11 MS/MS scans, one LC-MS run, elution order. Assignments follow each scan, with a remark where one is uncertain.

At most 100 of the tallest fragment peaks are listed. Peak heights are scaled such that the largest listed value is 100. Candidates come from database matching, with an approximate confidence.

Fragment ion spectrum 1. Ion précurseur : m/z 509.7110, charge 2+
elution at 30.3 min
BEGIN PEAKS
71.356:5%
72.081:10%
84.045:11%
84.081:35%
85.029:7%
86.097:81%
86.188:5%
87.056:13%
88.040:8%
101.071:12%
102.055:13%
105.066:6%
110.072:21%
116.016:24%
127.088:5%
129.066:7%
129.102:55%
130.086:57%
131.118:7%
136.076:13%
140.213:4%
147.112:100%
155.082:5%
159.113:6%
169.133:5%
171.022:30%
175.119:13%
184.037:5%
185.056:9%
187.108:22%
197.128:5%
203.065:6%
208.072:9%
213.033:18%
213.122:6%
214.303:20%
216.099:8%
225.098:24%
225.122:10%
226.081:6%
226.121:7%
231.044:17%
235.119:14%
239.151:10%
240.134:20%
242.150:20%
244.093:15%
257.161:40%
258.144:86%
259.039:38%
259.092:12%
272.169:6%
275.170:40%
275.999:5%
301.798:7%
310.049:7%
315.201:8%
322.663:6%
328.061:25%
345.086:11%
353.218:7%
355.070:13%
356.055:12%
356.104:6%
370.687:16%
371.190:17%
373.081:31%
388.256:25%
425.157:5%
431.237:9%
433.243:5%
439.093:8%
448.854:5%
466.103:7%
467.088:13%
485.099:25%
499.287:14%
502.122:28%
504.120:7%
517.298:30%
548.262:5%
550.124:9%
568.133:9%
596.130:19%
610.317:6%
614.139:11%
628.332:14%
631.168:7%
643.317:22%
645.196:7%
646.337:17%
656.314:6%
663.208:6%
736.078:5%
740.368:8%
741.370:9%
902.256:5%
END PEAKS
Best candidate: C[Pyro-carbamidomethyl]DNEEIQK, 75%; anything else, 25%
Fragment assignments:
y1 +K 147.112
y2 +Q 275.170
y3 +I 388.256
y4 +E 517.298
y5 +E 646.337
b2 +C[Pyro-carbamidomethyl]D 259.039
b3 +N 373.081
b4 +E 502.122
b5 +E 631.168
y1-H2O 129.102
y1-NH3 130.086
y2-H2O 257.161
y2-NH3 258.144
y4-H2O 499.287
y5-H2O 628.332
b3-H2O 355.070
b3-NH3 356.055
b4-NH3 485.099
b5-NH3 614.139
a1 116.016
a2 231.044
a3 345.086
internal NE-CO 216.099
internal NE-H2O 226.081
internal IQ 242.150
internal NE 244.093
internal EE 259.092
internal EIQ 371.190
immonium E-H2O 84.045
immonium K-NH3 84.081
immonium L/I 86.097
immonium N 87.056
immonium D 88.040
immonium Q 101.071
immonium E 102.055

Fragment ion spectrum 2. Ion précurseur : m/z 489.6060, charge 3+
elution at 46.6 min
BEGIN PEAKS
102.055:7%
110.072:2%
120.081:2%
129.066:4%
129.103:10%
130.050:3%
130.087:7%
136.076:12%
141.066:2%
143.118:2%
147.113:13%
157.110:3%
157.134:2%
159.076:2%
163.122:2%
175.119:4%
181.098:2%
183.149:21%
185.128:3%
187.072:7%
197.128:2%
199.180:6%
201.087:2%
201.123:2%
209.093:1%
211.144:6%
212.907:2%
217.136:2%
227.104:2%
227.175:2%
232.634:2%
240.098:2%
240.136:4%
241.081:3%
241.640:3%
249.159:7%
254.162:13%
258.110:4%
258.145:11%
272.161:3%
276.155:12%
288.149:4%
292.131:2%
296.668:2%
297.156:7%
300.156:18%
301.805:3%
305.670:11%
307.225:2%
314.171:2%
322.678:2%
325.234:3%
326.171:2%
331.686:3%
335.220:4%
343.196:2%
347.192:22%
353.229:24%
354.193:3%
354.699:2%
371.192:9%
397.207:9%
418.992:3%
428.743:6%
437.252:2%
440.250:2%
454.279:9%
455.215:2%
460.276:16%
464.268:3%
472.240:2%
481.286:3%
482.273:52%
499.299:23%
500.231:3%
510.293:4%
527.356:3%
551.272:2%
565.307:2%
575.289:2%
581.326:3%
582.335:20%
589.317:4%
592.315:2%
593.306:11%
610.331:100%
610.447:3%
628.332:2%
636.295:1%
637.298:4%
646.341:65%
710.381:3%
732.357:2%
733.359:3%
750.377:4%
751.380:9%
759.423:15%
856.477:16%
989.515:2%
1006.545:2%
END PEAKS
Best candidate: RPVEQPLGEIAEK picked at isotope +1, 99%
Fragment assignments:
y1 +K 147.113
y2 +E 276.155
y3 +A 347.192
y4 +I 460.276
y5 +E 589.317
y6 +G 646.341
y7 +L 759.423
y8 +P 856.477
y8²⁺ 428.743
b2 +RP 254.162
b3 +V 353.229
b4 +E 482.273
b4²⁺ 241.640
b5 +Q 610.331
b5²⁺ 305.670
b6²⁺ +P 354.193
y1-H2O 129.103
y1-NH3 130.087
y2-H2O 258.145
y6-H2O 628.332
b3-H2O 335.220
b4-H2O 464.268
b4-H2O²⁺ 232.634
b5-H2O 592.315
b5-NH3 593.306
b5-NH3²⁺ 297.156
b9-NH3 989.515
a3 325.234
a4 454.279
a5 582.335
internal IA-CO 157.134
internal GE-CO 159.076
internal PL-CO 183.149
internal IA 185.128
internal GE 187.072
internal PV 197.128
internal AE 201.087
internal PL 211.144
internal EQ-H2O 240.098
internal EQ 258.110
internal LGE 300.156
internal EIA 314.171
internal PVE 326.171
internal GEIA 371.192
internal PLGE 397.207
internal PLGEI 510.293
internal PLGEIA 581.326
immonium E 102.055

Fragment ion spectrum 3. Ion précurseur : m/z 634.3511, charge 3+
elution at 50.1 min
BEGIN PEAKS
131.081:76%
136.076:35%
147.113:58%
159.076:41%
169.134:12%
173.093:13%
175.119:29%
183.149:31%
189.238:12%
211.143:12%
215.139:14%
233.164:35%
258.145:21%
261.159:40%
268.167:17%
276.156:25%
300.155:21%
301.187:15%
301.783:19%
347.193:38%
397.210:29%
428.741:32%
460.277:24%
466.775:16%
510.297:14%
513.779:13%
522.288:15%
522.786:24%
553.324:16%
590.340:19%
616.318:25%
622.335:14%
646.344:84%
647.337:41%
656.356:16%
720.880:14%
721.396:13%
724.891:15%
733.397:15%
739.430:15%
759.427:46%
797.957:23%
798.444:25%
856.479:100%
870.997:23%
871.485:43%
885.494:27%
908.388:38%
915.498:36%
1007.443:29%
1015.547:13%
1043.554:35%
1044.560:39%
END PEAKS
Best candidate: SAFKRPVEQPLGEIAEK picked at isotope +2, 98%
Fragment assignments:
y1 +K 147.113
y2 +E 276.156
y3 +A 347.193
y4 +I 460.277
y6 +GE 646.344
y7 +L 759.427
y8 +P 856.479
y8²⁺ 428.741
y13²⁺ 733.397
y15²⁺ +FK 870.997
b2 +SA 159.076
b5 +FKR 590.340
b8 +PVE 915.498
b9 +Q 1043.554
b9²⁺ 522.288
y2-H2O 258.145
y13-NH3²⁺ 724.891
b9-NH3²⁺ 513.779
a2 131.081
internal PL-CO 183.149
internal PL 211.143
internal PLG 268.167
internal LGE 300.155
internal PLGE 397.210
b9²⁺ isotope 522.786
b9 isotope 1044.560

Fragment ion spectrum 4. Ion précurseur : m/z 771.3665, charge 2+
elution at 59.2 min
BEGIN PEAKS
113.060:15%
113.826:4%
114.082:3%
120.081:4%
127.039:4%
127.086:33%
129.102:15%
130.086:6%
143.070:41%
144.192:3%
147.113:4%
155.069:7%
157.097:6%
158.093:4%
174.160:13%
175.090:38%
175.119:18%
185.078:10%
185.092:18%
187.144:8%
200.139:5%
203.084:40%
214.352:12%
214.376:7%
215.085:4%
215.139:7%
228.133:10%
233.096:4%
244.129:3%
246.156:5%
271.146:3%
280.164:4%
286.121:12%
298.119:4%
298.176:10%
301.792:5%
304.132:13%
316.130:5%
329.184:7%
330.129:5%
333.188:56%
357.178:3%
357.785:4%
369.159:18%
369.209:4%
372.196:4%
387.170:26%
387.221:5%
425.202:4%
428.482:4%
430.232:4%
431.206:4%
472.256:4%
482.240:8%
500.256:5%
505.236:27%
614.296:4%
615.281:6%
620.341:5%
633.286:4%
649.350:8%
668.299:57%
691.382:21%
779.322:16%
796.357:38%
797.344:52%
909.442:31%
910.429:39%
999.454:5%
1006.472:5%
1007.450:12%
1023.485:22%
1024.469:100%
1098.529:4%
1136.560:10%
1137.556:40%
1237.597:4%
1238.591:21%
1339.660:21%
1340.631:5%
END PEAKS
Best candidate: AMTTLN[Deamidated]IQYGDSAR, 60%; AMTTLNIQ[Deamidated]YGDSAR, 35%
The peaks do not settle the modification site.
Fragment assignments, assuming the first:
y1 +R 175.119
y2 +A 246.156
y3 +S 333.188
y5 +GD 505.236
y6 +Y 668.299
y7 +Q 796.357
y8 +I 909.442
y9 +N[Deamidated] 1024.469
y10 +L 1137.556
y11 +T 1238.591
b2 +AM 203.084
b3 +T 304.132
b6 +TLN[Deamidated] 633.286
y1-NH3 158.093
y9-NH3 1007.450
b3-H2O 286.121
b4-H2O 387.170
b5-H2O 500.256
b6-H2O 615.281
a2 175.090
internal TL-CO 187.144
internal MT-H2O 215.085
internal TL 215.139
internal MT 233.096
internal N[Deamidated]IQ 357.178

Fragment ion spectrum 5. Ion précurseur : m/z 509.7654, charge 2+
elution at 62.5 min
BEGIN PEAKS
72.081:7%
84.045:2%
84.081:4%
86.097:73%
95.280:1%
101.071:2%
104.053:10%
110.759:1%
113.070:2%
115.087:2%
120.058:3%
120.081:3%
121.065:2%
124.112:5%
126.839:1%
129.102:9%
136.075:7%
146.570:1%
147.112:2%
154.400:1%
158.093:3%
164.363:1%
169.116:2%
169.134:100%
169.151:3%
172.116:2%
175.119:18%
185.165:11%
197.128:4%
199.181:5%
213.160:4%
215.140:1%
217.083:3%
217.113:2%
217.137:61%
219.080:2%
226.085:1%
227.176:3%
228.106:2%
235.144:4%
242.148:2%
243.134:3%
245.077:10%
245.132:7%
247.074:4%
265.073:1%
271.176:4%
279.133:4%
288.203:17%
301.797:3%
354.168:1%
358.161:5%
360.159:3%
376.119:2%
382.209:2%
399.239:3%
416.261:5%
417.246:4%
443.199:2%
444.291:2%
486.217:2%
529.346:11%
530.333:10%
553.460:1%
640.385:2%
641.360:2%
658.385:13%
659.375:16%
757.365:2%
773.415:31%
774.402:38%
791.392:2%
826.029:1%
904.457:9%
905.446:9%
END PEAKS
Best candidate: LMDELQ[Deamidated]LR, 90%
Fragment assignments:
y1 +R 175.119
y2 +L 288.203
y3 +Q[Deamidated] 417.246
y4 +L 530.333
y5 +E 659.375
y6 +D 774.402
y7 +M 905.446
b2 +LM 245.132
b3 +D 360.159
y1-NH3 158.093
y2-NH3 271.176
y3-H2O 399.239
y5-H2O 641.360
y6-NH3 757.365
a2 217.137
internal EL-CO 215.140
internal DE-CO 217.083
internal MD-CO 219.080
internal EL 243.134
internal DE 245.077
internal MD 247.074
internal DEL 358.161
internal MDE 376.119
immonium E-H2O 84.045
immonium L/I 86.097
immonium M 104.053

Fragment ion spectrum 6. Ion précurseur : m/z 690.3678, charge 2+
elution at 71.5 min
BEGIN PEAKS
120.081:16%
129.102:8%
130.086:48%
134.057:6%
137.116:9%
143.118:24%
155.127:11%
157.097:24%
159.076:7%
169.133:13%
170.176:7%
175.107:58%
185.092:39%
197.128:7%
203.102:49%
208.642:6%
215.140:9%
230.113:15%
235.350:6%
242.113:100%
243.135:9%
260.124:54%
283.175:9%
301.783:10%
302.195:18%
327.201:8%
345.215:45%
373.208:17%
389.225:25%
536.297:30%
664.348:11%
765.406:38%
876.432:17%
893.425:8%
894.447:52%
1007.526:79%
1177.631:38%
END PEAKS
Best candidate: TTGIIETQFSFK[Label:13C(6)15N(2)], 99%
Fragment assignments:
y1 +K[Label:13C(6)15N(2)] 155.127
y2 +F 302.195
y3 +S 389.225
y4 +F 536.297
y5 +Q 664.348
y6 +T 765.406
y7 +E 894.447
y8 +I 1007.526
y10 +GI 1177.631
b2 +TT 203.102
b3 +G 260.124
b4 +I 373.208
y1-H2O 137.116
y7-H2O 876.432
b2-H2O 185.092
b3-H2O 242.113
a2 175.107
a4 345.215
internal TG 159.076
internal IE-CO 215.140
internal TQ 230.113
internal IE 243.135
immonium F 120.081

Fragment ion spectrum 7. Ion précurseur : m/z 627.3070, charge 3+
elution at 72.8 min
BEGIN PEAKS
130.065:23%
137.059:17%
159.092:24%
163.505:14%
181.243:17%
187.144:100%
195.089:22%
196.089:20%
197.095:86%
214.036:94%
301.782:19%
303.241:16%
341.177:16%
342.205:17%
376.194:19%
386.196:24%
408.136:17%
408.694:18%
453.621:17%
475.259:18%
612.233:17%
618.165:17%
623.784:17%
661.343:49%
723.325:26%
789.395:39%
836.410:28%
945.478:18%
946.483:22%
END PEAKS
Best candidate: HGYKDWFGVQWVSNR picked at isotope +1, 90%
Fragment assignments:
y3 +SNR 376.194
y4 +V 475.259
y5 +W 661.343
y6 +Q 789.395
y8 +GV 945.478
b2 +HG 195.089
y6-H2O²⁺ 386.196
immonium W 159.092
y8 isotope 946.483

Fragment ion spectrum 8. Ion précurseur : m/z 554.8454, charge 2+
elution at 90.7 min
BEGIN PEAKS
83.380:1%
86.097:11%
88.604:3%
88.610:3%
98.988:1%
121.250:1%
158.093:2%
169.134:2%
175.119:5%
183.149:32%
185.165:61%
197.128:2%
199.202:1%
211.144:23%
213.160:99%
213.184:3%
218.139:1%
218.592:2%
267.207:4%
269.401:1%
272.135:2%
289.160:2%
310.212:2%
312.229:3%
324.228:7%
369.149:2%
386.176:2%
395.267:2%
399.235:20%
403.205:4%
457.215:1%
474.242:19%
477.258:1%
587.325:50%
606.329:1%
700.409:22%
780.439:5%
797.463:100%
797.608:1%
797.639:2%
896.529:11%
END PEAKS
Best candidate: VLVPLLANNR, 99%
Fragment assignments:
y1 +R 175.119
y2 +N 289.160
y3 +N 403.205
y4 +A 474.242
y5 +L 587.325
y6 +L 700.409
y7 +P 797.463
y7²⁺ 399.235
y8 +V 896.529
b2 +VL 213.160
b3 +V 312.229
y1-NH3 158.093
y2-NH3 272.135
y3-NH3 386.176
y4-NH3 457.215
y7-NH3 780.439
a2 185.165
internal VP-CO 169.134
internal PL-CO 183.149
internal VP 197.128
internal PL 211.144
internal LVP 310.212
internal PLL 324.228
internal PLLA 395.267
immonium L/I 86.097

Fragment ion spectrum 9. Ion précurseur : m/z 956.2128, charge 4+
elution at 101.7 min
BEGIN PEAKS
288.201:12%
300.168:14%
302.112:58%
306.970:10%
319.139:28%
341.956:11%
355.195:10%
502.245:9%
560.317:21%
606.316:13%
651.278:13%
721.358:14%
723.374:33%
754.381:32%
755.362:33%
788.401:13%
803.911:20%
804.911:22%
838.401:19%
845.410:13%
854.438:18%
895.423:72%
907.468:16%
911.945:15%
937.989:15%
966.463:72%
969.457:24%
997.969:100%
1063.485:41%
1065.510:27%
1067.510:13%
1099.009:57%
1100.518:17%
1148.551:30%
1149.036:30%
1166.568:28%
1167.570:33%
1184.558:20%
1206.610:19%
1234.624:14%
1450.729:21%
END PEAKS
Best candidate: AGVLAGHDNRVSC[Carbamidomethyl]LGVTDDGMAVATGSWDSFLKIWN picked at isotope +2, 90%
Fragment assignments:
y2 +WN 319.139
y4 +KI 560.317
b8 721.358
b14 1450.729
b15²⁺ +G 754.381
b16²⁺ +V 803.911
b17²⁺ +T 854.438
b18²⁺ +D 911.945
b19²⁺ +D 969.457
b20²⁺ +G 997.969
b21²⁺ +M 1063.485
b22²⁺ +A 1099.009
b23²⁺ +V 1148.551
y2-NH3 302.112
internal IW 300.168

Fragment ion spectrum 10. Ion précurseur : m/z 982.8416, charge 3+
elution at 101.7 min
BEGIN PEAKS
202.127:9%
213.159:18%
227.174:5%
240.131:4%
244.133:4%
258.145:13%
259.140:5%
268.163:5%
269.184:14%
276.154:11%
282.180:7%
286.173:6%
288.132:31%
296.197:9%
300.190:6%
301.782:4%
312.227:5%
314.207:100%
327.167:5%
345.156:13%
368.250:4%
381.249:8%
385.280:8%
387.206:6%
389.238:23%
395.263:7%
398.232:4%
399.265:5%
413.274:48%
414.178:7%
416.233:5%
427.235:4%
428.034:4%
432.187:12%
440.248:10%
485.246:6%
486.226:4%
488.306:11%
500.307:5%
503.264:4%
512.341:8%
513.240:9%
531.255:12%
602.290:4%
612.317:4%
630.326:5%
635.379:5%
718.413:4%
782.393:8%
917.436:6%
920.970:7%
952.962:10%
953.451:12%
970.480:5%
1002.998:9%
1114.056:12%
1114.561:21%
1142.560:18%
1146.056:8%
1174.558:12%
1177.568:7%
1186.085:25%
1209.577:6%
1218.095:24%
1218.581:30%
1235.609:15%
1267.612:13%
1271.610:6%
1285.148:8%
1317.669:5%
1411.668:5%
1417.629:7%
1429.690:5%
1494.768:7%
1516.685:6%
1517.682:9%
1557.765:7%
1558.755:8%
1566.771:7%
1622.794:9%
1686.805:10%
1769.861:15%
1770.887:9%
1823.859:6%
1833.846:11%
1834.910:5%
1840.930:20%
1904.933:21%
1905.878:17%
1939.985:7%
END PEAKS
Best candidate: SLIVVSGPW[Trp->Kynurenin]VAFEQSAFRGEM[Oxidation]FVLEK, 85%; anything else, 15%
Fragment assignments:
y2 +EK 276.154
y3 +L 389.238
y4 +V 488.306
y5 +F 635.379
y12 1429.690
y13 +Q 1557.765
y14 +E 1686.805
y15²⁺ +F 917.436
y16 +A 1904.933
y16²⁺ 952.962
y19²⁺ +PW[Trp->Kynurenin]V 1146.056
y20²⁺ +G 1174.558
y21²⁺ +S 1218.095
y22²⁺ +V 1267.612
b3 +SLI 314.207
b4 +V 413.274
b5 +V 512.341
y2-H2O 258.145
y6-CH4SO 718.413
y17-CH4SO 1939.985
y19-CH4SO²⁺ 1114.056
y21-CH4SO²⁺ 1186.085
y21-NH3²⁺ 1209.577
b3-H2O 296.197
b4-H2O 395.263
a4 385.280
internal VVS-H2O 268.163
internal VVS 286.173
internal IVV 312.227
internal GPW[Trp->Kynurenin] 345.156
internal SGPW[Trp->Kynurenin] 432.187
y19-CH4SO²⁺ isotope 1114.561

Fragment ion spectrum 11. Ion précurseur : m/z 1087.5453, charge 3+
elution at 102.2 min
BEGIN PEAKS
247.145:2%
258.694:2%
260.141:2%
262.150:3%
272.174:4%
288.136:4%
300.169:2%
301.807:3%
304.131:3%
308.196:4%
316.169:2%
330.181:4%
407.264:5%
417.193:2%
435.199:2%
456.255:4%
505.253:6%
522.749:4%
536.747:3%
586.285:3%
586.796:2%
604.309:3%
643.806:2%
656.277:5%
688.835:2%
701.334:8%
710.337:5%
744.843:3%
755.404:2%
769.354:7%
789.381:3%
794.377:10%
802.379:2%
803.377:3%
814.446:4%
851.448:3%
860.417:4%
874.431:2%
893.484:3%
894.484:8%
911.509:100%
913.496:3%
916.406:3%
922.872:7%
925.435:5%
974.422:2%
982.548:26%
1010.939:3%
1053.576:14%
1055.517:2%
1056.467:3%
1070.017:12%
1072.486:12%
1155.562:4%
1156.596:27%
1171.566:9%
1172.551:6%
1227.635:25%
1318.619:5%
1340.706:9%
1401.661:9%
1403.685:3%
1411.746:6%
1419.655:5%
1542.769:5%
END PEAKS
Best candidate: FGENHAIM[Oxidation]GVVFTWIMALACAAPPLVGWSR, 99%
Fragment assignments:
y2 +SR 262.150
y4 +GW 505.253
y5 +V 604.309
y7 +PL 814.446
y8 +P 911.509
y8²⁺ 456.255
y9 +A 982.548
y10 +A 1053.576
y11 +C 1156.596
y12 +A 1227.635
y13 +L 1340.706
y14 +A 1411.746
y15 +M 1542.769
b6 656.277
b7 +I 769.354
b8 +M[Oxidation] 916.406
b10 +GV 1072.486
b10²⁺ 536.747
b11 +V 1171.566
b11²⁺ 586.285
b12 +F 1318.619
b13 +T 1419.655
b13²⁺ 710.337
b14²⁺ +W 803.377
b16²⁺ +IM 925.435
y8-H2O 893.484
y8-NH3 894.484
b13-H2O 1401.661
b13-H2O²⁺ 701.334
b14-H2O²⁺ 794.377
internal VF 247.145
internal WI-CO 272.174
internal LAC 288.136
internal WI 300.169
internal M[Oxidation]GV 304.131
internal PPL 308.196
internal IMA 316.169
internal PPLV 407.264
internal FTW-H2O 417.193
internal FTW 435.199

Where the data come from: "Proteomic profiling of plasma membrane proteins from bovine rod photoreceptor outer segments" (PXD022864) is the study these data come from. Species in the dataset: Bos taurus and Mus musculus. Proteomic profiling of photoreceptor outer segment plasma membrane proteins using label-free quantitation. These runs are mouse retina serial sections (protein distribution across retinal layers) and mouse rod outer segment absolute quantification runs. Experimental condition: material: retina serial section; section number: 1. Digestion: trypsin. Spectra were acquired by HCD fragmentation; the instrument was Q Exactive HF.